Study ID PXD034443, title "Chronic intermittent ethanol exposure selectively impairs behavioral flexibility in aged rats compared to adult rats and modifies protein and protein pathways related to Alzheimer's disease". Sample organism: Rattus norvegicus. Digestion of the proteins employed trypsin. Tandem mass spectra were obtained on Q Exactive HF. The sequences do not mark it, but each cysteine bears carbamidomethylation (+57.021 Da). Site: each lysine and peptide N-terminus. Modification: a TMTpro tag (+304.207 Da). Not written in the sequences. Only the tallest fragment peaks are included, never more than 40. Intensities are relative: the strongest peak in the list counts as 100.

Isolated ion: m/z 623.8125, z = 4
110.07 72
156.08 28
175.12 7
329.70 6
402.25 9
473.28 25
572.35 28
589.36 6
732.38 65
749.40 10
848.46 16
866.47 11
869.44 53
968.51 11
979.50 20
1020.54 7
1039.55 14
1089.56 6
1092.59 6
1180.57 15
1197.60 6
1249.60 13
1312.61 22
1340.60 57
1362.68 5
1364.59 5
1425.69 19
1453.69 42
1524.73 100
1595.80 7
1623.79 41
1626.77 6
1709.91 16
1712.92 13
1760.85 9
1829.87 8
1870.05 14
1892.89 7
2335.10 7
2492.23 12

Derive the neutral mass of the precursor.
2491.221 Da = 4 × (m/z − 1.00728).

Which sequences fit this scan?
FREEPGCCIAVHCVAGLGR, 0.99

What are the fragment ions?
1524.73,b10
110.07,H immonium
732.38,y7
1340.60,b8
869.44,y8
1453.69,b9
1623.79,b11
572.35,y6
473.28,y5
1312.61,a8
1425.69,a9
848.46,b4-H2O
1180.57,b7
1039.55,y10
2492.23,parent
968.51,y9
866.47,b4
1760.85,b12
402.25,y4
175.12,y1
1595.80,a11
1020.54,b6
1626.77,y15

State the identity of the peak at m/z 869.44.
Ion: y8. m/z: 869.44. Corresponds to the last 8 residues (HCVAGLGR), charge 1+.

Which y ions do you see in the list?
y1, y4, y5, y6, y7, y8, y9, y10 and y15.

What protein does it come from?
Protein tyrosine phosphatase type IVA 1 (Ptp4a1, Q78EG7), residues 92 to 110.